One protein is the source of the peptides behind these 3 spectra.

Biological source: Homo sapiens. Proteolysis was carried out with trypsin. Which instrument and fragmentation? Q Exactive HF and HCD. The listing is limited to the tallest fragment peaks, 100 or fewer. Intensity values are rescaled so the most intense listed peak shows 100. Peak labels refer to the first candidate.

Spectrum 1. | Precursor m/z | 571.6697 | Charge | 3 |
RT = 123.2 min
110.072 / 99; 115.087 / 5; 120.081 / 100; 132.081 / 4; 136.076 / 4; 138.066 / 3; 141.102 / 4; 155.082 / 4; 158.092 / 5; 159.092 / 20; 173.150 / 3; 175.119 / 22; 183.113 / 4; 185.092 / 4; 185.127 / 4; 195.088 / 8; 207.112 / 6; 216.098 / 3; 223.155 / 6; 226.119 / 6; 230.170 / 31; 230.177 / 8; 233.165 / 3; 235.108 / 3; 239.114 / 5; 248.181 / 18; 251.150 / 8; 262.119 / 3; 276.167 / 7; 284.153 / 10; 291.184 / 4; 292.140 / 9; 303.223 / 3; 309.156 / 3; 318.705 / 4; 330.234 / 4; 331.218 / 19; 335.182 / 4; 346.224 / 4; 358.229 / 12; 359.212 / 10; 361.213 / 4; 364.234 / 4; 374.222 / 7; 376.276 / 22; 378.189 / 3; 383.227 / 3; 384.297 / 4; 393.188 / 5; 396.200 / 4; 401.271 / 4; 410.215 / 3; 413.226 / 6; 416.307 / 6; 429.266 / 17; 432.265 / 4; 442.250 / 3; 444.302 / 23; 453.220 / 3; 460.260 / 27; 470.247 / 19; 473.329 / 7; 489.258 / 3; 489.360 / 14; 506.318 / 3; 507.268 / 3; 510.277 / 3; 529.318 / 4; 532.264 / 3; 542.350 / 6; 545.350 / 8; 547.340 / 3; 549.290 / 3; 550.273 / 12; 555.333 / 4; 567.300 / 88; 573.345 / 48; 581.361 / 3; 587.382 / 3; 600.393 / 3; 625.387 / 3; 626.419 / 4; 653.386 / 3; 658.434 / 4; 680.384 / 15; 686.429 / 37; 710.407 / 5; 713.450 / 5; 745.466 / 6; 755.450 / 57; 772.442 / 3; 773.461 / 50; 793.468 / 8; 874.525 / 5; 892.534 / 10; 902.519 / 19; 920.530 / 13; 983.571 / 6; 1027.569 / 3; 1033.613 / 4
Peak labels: 175.119 = y(1) +R, 276.167 = y(2) +T, 413.226 = y(3) +H, 470.247 = y(4) +G, 567.300 = y(5) +P, 284.153 = y(5)^2+, 680.384 = y(6) +L, 793.468 = y(7) +L, 1027.569 = y(9) +SF, 359.212 = b(1) +(tmt)-E, 460.260 = b(2) +T, 573.345 = b(3) +L, 686.429 = b(4) +L, 773.461 = b(5) +S, 920.530 = b(6) +F, 1033.613 = b(7) +L, 158.092 = y(1)-17, 396.200 = y(3)-17, 453.220 = y(4)-17, 549.290 = y(5)-18, 550.273 = y(5)-17, 442.250 = b(2)-18, 555.333 = b(3)-18, 755.450 = b(5)-18, 902.519 = b(6)-18, 710.407 = b(11)-18^2+, 331.218 = a(1), 432.265 = a(2), 545.350 = a(3), 658.434 = a(4), 745.466 = a(5), 892.534 = a(6), 155.082 = int. PG, 195.088 = int. GH, 207.112 = int. SF-28, 235.108 = int. SF, 239.114 = int. HT, 292.140 = int. PGH, 393.188 = int. PGHT, 110.072 = Imm-H, 120.081 = Imm-F, 230.170 = cleaved tag
Assignment: (tmt)-ETLLSFLLPGHTR
Chance of being right: 99%

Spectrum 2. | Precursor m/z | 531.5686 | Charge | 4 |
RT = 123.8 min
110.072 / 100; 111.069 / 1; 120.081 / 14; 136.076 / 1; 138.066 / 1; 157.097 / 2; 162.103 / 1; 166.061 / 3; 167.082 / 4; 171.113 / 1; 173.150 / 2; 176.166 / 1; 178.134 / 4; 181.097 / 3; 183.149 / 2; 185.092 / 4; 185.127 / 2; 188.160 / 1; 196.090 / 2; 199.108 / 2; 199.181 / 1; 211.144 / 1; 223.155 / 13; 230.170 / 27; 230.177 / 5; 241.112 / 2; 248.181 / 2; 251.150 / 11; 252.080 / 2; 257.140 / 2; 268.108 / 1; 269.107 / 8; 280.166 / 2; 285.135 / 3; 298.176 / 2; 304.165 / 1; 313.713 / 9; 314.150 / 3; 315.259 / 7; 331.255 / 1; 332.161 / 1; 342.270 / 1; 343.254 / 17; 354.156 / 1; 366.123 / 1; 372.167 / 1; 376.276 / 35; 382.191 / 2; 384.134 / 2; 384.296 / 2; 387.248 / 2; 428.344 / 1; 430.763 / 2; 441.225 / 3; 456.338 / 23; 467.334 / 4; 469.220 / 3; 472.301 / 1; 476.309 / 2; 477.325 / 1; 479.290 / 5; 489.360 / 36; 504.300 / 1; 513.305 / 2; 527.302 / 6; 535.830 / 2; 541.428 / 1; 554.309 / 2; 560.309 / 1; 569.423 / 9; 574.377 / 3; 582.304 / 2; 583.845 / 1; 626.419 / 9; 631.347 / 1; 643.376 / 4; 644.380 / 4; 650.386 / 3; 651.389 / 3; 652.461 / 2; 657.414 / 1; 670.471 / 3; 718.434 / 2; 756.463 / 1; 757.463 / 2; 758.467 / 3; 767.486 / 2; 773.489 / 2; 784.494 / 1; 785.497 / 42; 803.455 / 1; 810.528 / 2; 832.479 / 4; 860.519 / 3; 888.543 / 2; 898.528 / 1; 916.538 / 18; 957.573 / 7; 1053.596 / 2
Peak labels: 376.276 = y(1) +K(tmt), 489.360 = y(2) +L, 626.419 = y(3) +H, 313.713 = y(3)^2+, 773.489 = y(4) +F, 387.248 = y(4)^2+, 860.519 = y(5) +S, 430.763 = y(5)^2+, 957.573 = y(6) +P, 479.290 = y(6)^2+, 535.830 = y(7)^2+ +L, 343.254 = b(1) +(tmt)-I, 456.338 = b(2) +L, 569.423 = b(3) +L, 670.471 = b(4) +T, 785.497 = b(5) +D, 916.538 = b(6) +M, 1053.596 = b(7) +H, 527.302 = b(7)^2+, 583.845 = b(8)^2+ +L, 756.463 = y(4)-17, 652.461 = b(4)-18, 767.486 = b(5)-18, 898.528 = b(6)-18, 315.259 = a(1), 428.344 = a(2), 541.428 = a(3), 888.543 = a(6), 157.097 = int. PS-28, 167.082 = int. PS-18, 183.149 = int. LP-28, 185.092 = int. PS, 211.144 = int. LP, 223.155 = int. HL-28, 241.112 = int. MH-28, 251.150 = int. HL, 257.140 = int. FH-28, 269.107 = int. MH, 280.166 = int. LPS-18, 285.135 = int. FH, 298.176 = int. LPS, 314.150 = int. PSF-18, 332.161 = int. PSF, 354.156 = int. SFH-18, 372.167 = int. SFH, 382.191 = int. MHL, 384.134 = int. DMH, 469.220 = int. PSFH, 582.304 = int. PSFHL, 110.072 = Imm-H, 120.081 = Imm-F, 230.170 = cleaved tag
Assignment: (tmt)-ILLTDMHLPSFHLK(tmt)
Chance of being right: 99%

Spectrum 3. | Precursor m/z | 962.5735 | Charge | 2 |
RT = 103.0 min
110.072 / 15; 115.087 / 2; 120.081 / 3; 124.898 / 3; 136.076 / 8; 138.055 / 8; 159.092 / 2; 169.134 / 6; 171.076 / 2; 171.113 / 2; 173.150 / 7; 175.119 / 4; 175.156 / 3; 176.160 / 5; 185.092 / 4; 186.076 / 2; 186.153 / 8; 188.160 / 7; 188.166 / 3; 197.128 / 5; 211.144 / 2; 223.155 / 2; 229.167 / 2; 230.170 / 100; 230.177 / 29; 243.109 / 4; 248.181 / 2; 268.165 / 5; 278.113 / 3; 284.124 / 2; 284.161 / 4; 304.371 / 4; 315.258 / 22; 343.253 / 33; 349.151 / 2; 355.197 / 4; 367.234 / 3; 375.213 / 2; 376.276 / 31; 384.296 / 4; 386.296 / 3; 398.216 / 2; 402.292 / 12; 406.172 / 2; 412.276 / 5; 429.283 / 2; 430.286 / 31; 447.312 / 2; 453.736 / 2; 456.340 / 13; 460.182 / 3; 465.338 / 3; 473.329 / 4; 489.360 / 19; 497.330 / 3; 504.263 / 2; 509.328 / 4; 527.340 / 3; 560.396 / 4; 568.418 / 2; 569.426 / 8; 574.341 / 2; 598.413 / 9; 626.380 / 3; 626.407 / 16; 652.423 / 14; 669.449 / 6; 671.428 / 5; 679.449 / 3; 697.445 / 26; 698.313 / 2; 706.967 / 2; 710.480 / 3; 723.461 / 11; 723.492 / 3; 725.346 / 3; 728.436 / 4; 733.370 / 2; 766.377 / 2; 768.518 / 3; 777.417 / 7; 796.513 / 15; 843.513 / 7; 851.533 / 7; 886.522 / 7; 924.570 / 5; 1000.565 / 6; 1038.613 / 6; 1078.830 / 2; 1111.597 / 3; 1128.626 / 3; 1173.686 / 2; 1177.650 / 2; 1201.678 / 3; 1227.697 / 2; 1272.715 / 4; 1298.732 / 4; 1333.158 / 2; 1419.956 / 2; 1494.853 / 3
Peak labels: 376.276 = y(1) +K(tmt), 489.360 = y(2) +L, 652.423 = y(3) +Y, 723.461 = y(4) +A, 886.522 = y(5) +Y, 1000.565 = y(6) +N, 1128.626 = y(7) +Q, 1227.697 = y(8) +V, 1298.732 = y(9) +A, 1494.853 = y(11) +PV, 343.253 = b(1) +(tmt)-L, 430.286 = b(2) +S, 527.340 = b(3) +P, 626.407 = b(4) +V, 697.445 = b(5) +A, 796.513 = b(6) +V, 924.570 = b(7) +Q, 1038.613 = b(8) +N, 1201.678 = b(9) +Y, 1272.715 = b(10) +A, 1111.597 = y(7)-17, 412.276 = b(2)-18, 509.328 = b(3)-18, 315.258 = a(1), 402.292 = a(2), 598.413 = a(4), 669.449 = a(5), 768.518 = a(6), 1173.686 = a(9), 169.134 = int. PV-28, 171.113 = int. VA, 185.092 = int. SP, 197.128 = int. PV, 243.109 = int. QN, 268.165 = int. PVA, 278.113 = int. NY, 284.161 = int. SPV, 349.151 = int. NYA, 355.197 = int. SPVA, 367.234 = int. PVAV, 406.172 = int. QNY, 136.076 = Imm-Y, 230.170 = cleaved tag
Assignment: (tmt)-LSPVAVQNYAYLK(tmt)
Chance of being right: 99%

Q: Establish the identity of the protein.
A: T-complex protein 11-like protein 1 (TCP11L1, Q9NUJ3).

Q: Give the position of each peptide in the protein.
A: ETLLSFLLPGHTR (139-151), LSPVAVQNYAYLK (299-311), ILLTDMHLPSFHLK (377-390).

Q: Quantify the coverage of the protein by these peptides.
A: Sequence coverage: 40/509 residues, 8%.